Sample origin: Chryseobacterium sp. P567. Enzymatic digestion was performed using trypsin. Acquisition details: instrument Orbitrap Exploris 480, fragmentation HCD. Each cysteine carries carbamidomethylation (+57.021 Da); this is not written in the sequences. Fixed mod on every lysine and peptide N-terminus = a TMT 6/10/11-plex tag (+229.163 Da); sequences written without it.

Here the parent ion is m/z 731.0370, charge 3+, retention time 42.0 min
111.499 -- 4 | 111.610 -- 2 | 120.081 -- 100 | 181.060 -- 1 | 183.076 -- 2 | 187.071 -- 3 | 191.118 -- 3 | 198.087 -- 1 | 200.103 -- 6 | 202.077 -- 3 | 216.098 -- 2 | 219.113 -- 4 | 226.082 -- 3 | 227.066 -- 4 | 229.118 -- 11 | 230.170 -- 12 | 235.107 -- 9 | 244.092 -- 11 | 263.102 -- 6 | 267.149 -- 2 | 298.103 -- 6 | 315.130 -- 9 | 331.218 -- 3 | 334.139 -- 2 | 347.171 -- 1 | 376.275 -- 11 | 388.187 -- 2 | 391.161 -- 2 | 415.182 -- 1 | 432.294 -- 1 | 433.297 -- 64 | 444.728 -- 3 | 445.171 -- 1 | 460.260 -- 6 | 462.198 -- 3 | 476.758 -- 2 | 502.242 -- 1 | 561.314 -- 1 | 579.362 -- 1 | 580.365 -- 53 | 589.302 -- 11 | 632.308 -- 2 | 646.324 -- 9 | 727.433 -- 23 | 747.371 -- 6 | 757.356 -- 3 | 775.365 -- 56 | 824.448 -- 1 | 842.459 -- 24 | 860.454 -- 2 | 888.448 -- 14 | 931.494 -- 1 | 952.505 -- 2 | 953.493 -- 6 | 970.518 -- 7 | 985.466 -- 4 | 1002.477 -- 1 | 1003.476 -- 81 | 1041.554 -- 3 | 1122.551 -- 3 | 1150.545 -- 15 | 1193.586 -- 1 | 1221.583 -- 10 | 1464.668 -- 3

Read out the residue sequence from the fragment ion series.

The precursor sits at m/z 731.0370 with charge 3+, so the neutral mass is 2190.089 Da.

y series, C-terminal residue first, counted from water plus a proton (19.018):
y1 376.275: +357.257 = K(+229.16)
y2 433.297: +57.022 = G
y3 580.365: +147.068 = F
y4 727.433: +147.068 = F
y5 842.459: +115.026 = D
y6 970.518: +128.059 = Q
y7 1041.554: +71.036 = A
Intact peptide (MH+) less the final y ion: 1149.54 = a stretch of undetermined residues

Series: b; read from: N-terminus; start: a proton (1.007):
b1 331.218: +330.211 = T with the terminal +229.16
b2 460.260: +129.042 = E
b3 589.302: +129.042 = E
b4 646.324: +57.022 = G
b5 775.365: +129.041 = E
b6 888.448: +113.083 = L/I
b7 1003.476: +115.028 = D
b8 1150.545: +147.069 = F
b9 1221.583: +71.038 = A
b11 1464.668: +243.085 = perhaps D + Q, or E + N, or G + W (order unknown)

The spectrum is assigned to TEEGEIDFAQDFFGK, calculated mass 2190.089 Da. The mass differences alone cannot distinguish L from I.

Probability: 99%
Fragment annotation: 376.275 -> y1 | 433.297 -> y2 | 580.365 -> y3 | 727.433 -> y4 | 842.459 -> y5 | 970.518 -> y6 | 1041.554 -> y7 | 331.218 -> b1 | 460.260 -> b2 | 589.302 -> b3 | 646.324 -> b4 | 775.365 -> b5 | 888.448 -> b6 | 1003.476 -> b7 | 1150.545 -> b8 | 1221.583 -> b9 | 1464.668 -> b11 | 824.448 -> y5-H2O | 952.505 -> y6-H2O | 953.493 -> y6-NH3 | 476.758 -> y6-H2O^2 | 757.356 -> b5-H2O | 985.466 -> b7-H2O | 747.371 -> a5 | 860.454 -> a6 | 1122.551 -> a8 | 1193.586 -> a9 | 187.071 -> internal-EG | 191.118 -> internal-FA-CO | 200.103 -> internal-AQ | 216.098 -> internal-QD-CO | 219.113 -> internal-FA | 229.118 -> internal-ID | 235.107 -> internal-DF-CO | 244.092 -> internal-QD | 263.102 -> internal-DF | 315.130 -> internal-AQD | 334.139 -> internal-DFA | 347.171 -> internal-FAQ | 391.161 -> internal-QDF | 415.182 -> internal-GEID | 462.198 -> internal-DFAQ | 120.081 -> F immonium | 230.170 -> tag ion